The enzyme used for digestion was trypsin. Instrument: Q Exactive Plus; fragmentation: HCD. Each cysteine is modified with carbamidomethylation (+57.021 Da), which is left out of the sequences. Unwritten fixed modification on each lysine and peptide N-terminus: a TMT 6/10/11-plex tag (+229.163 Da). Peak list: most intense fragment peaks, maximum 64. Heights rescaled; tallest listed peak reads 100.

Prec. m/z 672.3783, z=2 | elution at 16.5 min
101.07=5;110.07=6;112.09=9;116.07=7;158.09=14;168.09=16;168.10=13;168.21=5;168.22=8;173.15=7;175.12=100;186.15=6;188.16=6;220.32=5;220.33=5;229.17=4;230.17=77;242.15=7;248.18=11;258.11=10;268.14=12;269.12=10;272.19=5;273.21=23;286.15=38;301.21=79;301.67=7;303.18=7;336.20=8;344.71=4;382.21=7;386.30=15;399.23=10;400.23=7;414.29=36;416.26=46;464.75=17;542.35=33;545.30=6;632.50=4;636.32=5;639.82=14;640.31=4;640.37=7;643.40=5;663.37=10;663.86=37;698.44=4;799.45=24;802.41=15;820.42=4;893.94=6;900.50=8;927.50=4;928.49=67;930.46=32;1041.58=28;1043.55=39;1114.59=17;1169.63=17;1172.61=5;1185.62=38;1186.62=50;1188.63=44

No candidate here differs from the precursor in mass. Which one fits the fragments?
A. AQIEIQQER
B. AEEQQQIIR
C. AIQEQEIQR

Result: C, AIQEQEIQR. Ion matches (b and y): 6 for A, 4 for B and 14 for C.

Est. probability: 99%
Fragment annotation:
175.12	y1+
301.21	b1+
230.17	tag ion
928.49	b6+
416.26	y3+
1043.55	y8+
286.15	y2-NH3+
663.86	parent-NH3++
414.29	b2+
542.35	b3+
930.46	y7+
1041.58	b7+
799.45	b5+
273.21	a1+
1169.63	b8+
802.41	y6+
386.30	a2+
158.09	y1-NH3+
399.23	y3-NH3+
258.11	int. QE
663.37	parent-H2O++
112.09	immonium R-NH3
900.50	a6+
303.18	y2+
242.15	int. IQ
545.30	y4+
101.07	immonium Q